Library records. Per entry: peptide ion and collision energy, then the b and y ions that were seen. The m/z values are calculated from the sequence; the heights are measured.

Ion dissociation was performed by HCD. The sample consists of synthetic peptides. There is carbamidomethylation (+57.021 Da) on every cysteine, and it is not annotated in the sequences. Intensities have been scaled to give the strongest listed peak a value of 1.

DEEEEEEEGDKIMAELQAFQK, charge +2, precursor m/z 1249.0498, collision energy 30
mz: 147.11, int: 0.235 [y1]
mz: 245.08, int: 0.480 [b2]
mz: 275.17, int: 0.531 [y2]
mz: 374.12, int: 0.442 [b3]
mz: 422.24, int: 0.910 [y3]
mz: 493.28, int: 1.000 [y4]
mz: 503.16, int: 0.452 [b4]
mz: 621.34, int: 0.521 [y5]
mz: 632.20, int: 0.440 [b5]
mz: 734.42, int: 0.612 [y6]
mz: 761.25, int: 0.361 [b6]
mz: 804.41, int: 0.051 [y14++]
mz: 863.46, int: 0.382 [y7]
mz: 868.93, int: 0.127 [y15++]
mz: 882.34, int: 0.188 [b15++]
mz: 890.29, int: 0.332 [b7]
mz: 933.45, int: 0.309 [y16++]
mz: 934.50, int: 0.581 [y8]
mz: 938.89, int: 0.127 [b16++]
mz: 997.97, int: 0.214 [y17++]
mz: 1019.33, int: 0.263 [b8]
mz: 1038.43, int: 0.228 [b18++]
mz: 1062.49, int: 0.122 [y18++]
mz: 1065.54, int: 0.917 [y9]
mz: 1127.02, int: 0.170 [y19++]
mz: 1178.62, int: 0.423 [y10]
mz: 1306.72, int: 0.365 [y11]
mz: 1421.75, int: 0.053 [y12]
mz: 1432.56, int: 0.274 [b12]
mz: 1478.77, int: 0.408 [y13]
mz: 1607.81, int: 0.169 [y14]
mz: 1736.85, int: 0.051 [y15]
mz: 1763.68, int: 0.060 [b15]

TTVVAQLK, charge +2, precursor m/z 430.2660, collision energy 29
mz: 147.11, int: 0.056 [y1]
mz: 203.10, int: 0.411 [b2]
mz: 260.20, int: 0.152 [y2]
mz: 279.68, int: 0.007 [y5++]
mz: 302.17, int: 0.045 [b3]
mz: 329.22, int: 0.029 [y6++]
mz: 379.74, int: 0.009 [y7++]
mz: 388.26, int: 0.094 [y3]
mz: 401.24, int: 0.003 [b4]
mz: 459.29, int: 0.508 [y4]
mz: 558.36, int: 0.892 [y5]
mz: 657.43, int: 1.000 [y6]
mz: 758.48, int: 0.114 [y7]

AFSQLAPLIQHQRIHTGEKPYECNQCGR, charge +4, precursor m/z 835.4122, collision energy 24
mz: 219.11, int: 0.167 [b2]
mz: 306.14, int: 0.047 [b3]
mz: 434.20, int: 0.086 [b4]
mz: 547.29, int: 0.171 [b5]
mz: 592.23, int: 0.041 [y9++]
mz: 618.32, int: 0.138 [b6]
mz: 656.28, int: 0.017 [y10++]
mz: 800.03, int: 0.054 [y19+++]
mz: 837.73, int: 0.016 [y20+++]
mz: 907.77, int: 1.000 [y22+++]
mz: 931.45, int: 0.621 [y23+++]
mz: 969.15, int: 0.262 [y24+++]
mz: 1011.83, int: 0.068 [y25+++]
mz: 1040.85, int: 0.188 [y26+++]
mz: 1135.52, int: 0.016 [y18++]
mz: 1183.46, int: 0.064 [y9]
mz: 1361.16, int: 0.018 [y22++]

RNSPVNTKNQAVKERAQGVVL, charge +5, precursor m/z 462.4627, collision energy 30
mz: 132.10, int: 0.901 [y1]
mz: 228.12, int: 0.061 [b4++]
mz: 231.17, int: 0.056 [y2]
mz: 271.15, int: 0.034 [b2]
mz: 358.18, int: 0.248 [b3]
mz: 433.26, int: 0.321 [y12+++]
mz: 449.25, int: 0.032 [b8++]
mz: 500.30, int: 0.036 [y9++]
mz: 506.27, int: 0.110 [b9++]
mz: 547.65, int: 0.048 [y15+++]
mz: 554.30, int: 0.250 [b5]
mz: 570.30, int: 0.134 [b10++]
mz: 605.82, int: 0.109 [b11++]
mz: 641.35, int: 0.134 [b17+++]
mz: 649.38, int: 0.231 [y12++]
mz: 655.35, int: 0.151 [b12++]
mz: 660.36, int: 1.000 [b18+++]
mz: 668.35, int: 0.115 [b6]
mz: 693.38, int: 0.813 [b19+++]
mz: 897.49, int: 0.042 [b8]
mz: 990.03, int: 0.054 [b18++]

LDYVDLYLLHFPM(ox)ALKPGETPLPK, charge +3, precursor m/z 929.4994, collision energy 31
mz: 147.11, int: 0.105 [y1]
mz: 229.12, int: 0.420 [b2]
mz: 244.17, int: 1.000 [y2]
mz: 357.25, int: 0.031 [y3]
mz: 392.18, int: 0.928 [b3]
mz: 419.74, int: 0.042 [y8++]
mz: 454.30, int: 0.235 [y4]
mz: 483.78, int: 0.068 [y9++]
mz: 491.25, int: 0.187 [b4]
mz: 555.35, int: 0.122 [y5]
mz: 606.28, int: 0.266 [b5]
mz: 623.33, int: 0.022 [b10++]
mz: 697.89, int: 0.224 [y13++]
mz: 719.36, int: 0.133 [b6]
mz: 741.41, int: 0.042 [y7]
mz: 771.42, int: 0.156 [y14++]
mz: 838.47, int: 0.775 [y8]
mz: 839.95, int: 0.285 [y15++]
mz: 854.43, int: 0.119 [b14++]
mz: 882.42, int: 0.108 [b7]
mz: 896.49, int: 0.172 [y16++]
mz: 953.04, int: 0.181 [y17++]
mz: 966.56, int: 0.113 [y9]
mz: 995.51, int: 0.076 [b8]
mz: 1034.57, int: 0.233 [y18++]
mz: 1079.65, int: 0.047 [y10]
mz: 1091.11, int: 0.084 [y19++]
mz: 1108.59, int: 0.028 [b9]
mz: 1148.62, int: 0.276 [y20++]
mz: 1150.68, int: 0.034 [y11]
mz: 1198.16, int: 0.093 [y21++]
mz: 1215.62, int: 0.021 [b21++]
mz: 1245.65, int: 0.054 [b10]
mz: 1272.17, int: 0.029 [b22++]
mz: 1279.69, int: 0.065 [y22++]
mz: 1337.20, int: 0.034 [y23++]
mz: 1392.72, int: 0.075 [b11]
mz: 1394.77, int: 0.240 [y13]
mz: 1541.84, int: 0.053 [y14]
mz: 1678.90, int: 0.026 [y15]
mz: 1707.85, int: 0.033 [b14]
mz: 1820.93, int: 0.025 [b15]

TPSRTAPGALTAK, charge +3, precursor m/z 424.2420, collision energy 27
mz: 147.11, int: 0.117 [y1]
mz: 199.11, int: 0.049 [b2]
mz: 216.64, int: 0.010 [y4++]
mz: 218.15, int: 0.082 [y2]
mz: 272.15, int: 0.049 [b5++]
mz: 307.67, int: 0.144 [b6++]
mz: 319.20, int: 0.126 [y3]
mz: 329.20, int: 0.618 [y7++]
mz: 356.19, int: 0.012 [b7++]
mz: 384.70, int: 0.022 [b8++]
mz: 420.22, int: 0.029 [b9++]
mz: 432.28, int: 0.080 [y4]
mz: 442.24, int: 0.008 [b4]
mz: 476.76, int: 0.040 [b10++]
mz: 493.29, int: 0.036 [y10++]
mz: 503.32, int: 0.064 [y5]
mz: 536.81, int: 0.513 [y11++]
mz: 543.29, int: 0.062 [b5]
mz: 560.34, int: 0.326 [y6]
mz: 585.34, int: 1.000 [y12++]
mz: 614.33, int: 0.326 [b6]
mz: 657.39, int: 0.433 [y7]
mz: 728.43, int: 0.012 [y8]
mz: 768.40, int: 0.024 [b8]
mz: 829.48, int: 0.011 [y9]
mz: 839.44, int: 0.045 [b9]
mz: 952.52, int: 0.032 [b10]

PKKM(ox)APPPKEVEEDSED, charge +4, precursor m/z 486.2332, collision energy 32
mz: 134.04, int: 1.000 [y1]
mz: 226.15, int: 0.150 [b2]
mz: 286.66, int: 0.064 [b5++]
mz: 335.19, int: 0.194 [b6++]
mz: 354.25, int: 0.038 [b3]
mz: 383.72, int: 0.205 [b7++]
mz: 432.24, int: 0.068 [b8++]
mz: 493.26, int: 0.066 [b13+++]
mz: 531.60, int: 0.100 [b14+++]
mz: 560.62, int: 0.064 [b15+++]
mz: 560.81, int: 0.054 [b10++]
mz: 572.32, int: 0.151 [b5]
mz: 610.35, int: 0.092 [b11++]
mz: 669.38, int: 0.054 [b6]
mz: 674.87, int: 0.183 [b12++]
mz: 739.39, int: 0.179 [b13++]
mz: 796.90, int: 0.291 [b14++]
mz: 840.42, int: 0.113 [b15++]

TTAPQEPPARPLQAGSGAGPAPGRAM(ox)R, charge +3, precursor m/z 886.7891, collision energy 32
mz: 175.12, int: 0.195 [y1]
mz: 203.10, int: 0.104 [b2]
mz: 274.14, int: 0.044 [b3]
mz: 352.19, int: 0.063 [y6++]
mz: 371.19, int: 0.033 [b4]
mz: 436.23, int: 0.042 [y8++]
mz: 464.74, int: 0.058 [y9++]
mz: 499.25, int: 0.048 [b5]
mz: 628.29, int: 0.124 [b6]
mz: 774.40, int: 1.000 [y7]
mz: 805.41, int: 0.098 [y17++]
mz: 1016.04, int: 0.314 [y21++]
mz: 1049.54, int: 0.075 [b10]
mz: 1193.11, int: 0.100 [y24++]
mz: 1242.62, int: 0.092 [b26++]

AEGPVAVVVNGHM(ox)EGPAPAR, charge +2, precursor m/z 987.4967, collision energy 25
mz: 175.12, int: 0.137 [y1]
mz: 258.11, int: 0.102 [b3]
mz: 343.21, int: 0.562 [y3]
mz: 454.23, int: 0.194 [b5]
mz: 511.30, int: 0.110 [y5]
mz: 525.27, int: 0.399 [b6]
mz: 568.32, int: 0.307 [y6]
mz: 624.34, int: 0.658 [b7]
mz: 697.36, int: 0.122 [y7]
mz: 723.40, int: 0.390 [b8]
mz: 725.37, int: 0.126 [y14++]
mz: 760.89, int: 0.269 [y15++]
mz: 822.47, int: 0.274 [b9]
mz: 844.40, int: 0.247 [y8]
mz: 858.95, int: 0.173 [y17++]
mz: 887.46, int: 1.000 [y18++]
mz: 936.51, int: 0.253 [b10]
mz: 981.46, int: 0.177 [y9]
mz: 1038.48, int: 0.425 [y10]
mz: 1130.60, int: 0.178 [b12]
mz: 1152.52, int: 0.663 [y11]
mz: 1251.59, int: 0.734 [y12]
mz: 1350.66, int: 0.950 [y13]
mz: 1406.67, int: 0.139 [b14]
mz: 1449.73, int: 0.386 [y14]
mz: 1520.76, int: 0.311 [y15]
mz: 1631.78, int: 0.239 [b17]

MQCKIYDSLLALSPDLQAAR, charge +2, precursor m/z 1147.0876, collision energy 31
mz: 175.12, int: 0.200 [y1]
mz: 260.11, int: 0.274 [b2]
mz: 420.14, int: 0.503 [b3]
mz: 548.23, int: 0.207 [b4]
mz: 558.34, int: 0.674 [y5]
mz: 661.32, int: 0.653 [b5]
mz: 662.33, int: 0.200 [b11++]
mz: 770.42, int: 0.646 [y7]
mz: 824.38, int: 0.251 [b6]
mz: 857.45, int: 0.984 [y8]
mz: 939.41, int: 0.175 [b7]
mz: 970.53, int: 0.482 [y9]
mz: 1041.57, int: 1.000 [y10]
mz: 1081.57, int: 0.226 [y19++]
mz: 1154.65, int: 0.678 [y11]
mz: 1267.74, int: 0.175 [y12]
mz: 1354.77, int: 0.533 [y13]
mz: 1469.80, int: 0.369 [y14]
mz: 1632.86, int: 0.576 [y15]
mz: 1745.94, int: 0.329 [y16]

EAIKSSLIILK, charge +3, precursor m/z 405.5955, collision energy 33
mz: 147.11, int: 0.837 [y1]
mz: 187.14, int: 0.018 [y3++]
mz: 201.09, int: 0.040 [b2]
mz: 243.69, int: 0.036 [y4++]
mz: 260.20, int: 1.000 [y2]
mz: 373.28, int: 0.656 [y3]
mz: 451.31, int: 0.063 [y8++]
mz: 486.36, int: 0.456 [y4]
mz: 599.45, int: 0.055 [y5]
mz: 616.33, int: 0.024 [b6]
mz: 686.48, int: 0.029 [y6]
mz: 729.41, int: 0.032 [b7]
mz: 773.51, int: 0.116 [y7]
mz: 901.61, int: 0.024 [y8]

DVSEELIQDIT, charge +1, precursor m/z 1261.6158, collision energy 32
mz: 215.10, int: 0.121 [b2]
mz: 302.13, int: 0.138 [b3]
mz: 431.18, int: 0.236 [b4]
mz: 476.24, int: 0.048 [y4]
mz: 560.22, int: 1.000 [b5]
mz: 673.30, int: 0.989 [b6]
mz: 786.39, int: 0.178 [b7]
mz: 831.45, int: 0.069 [y7]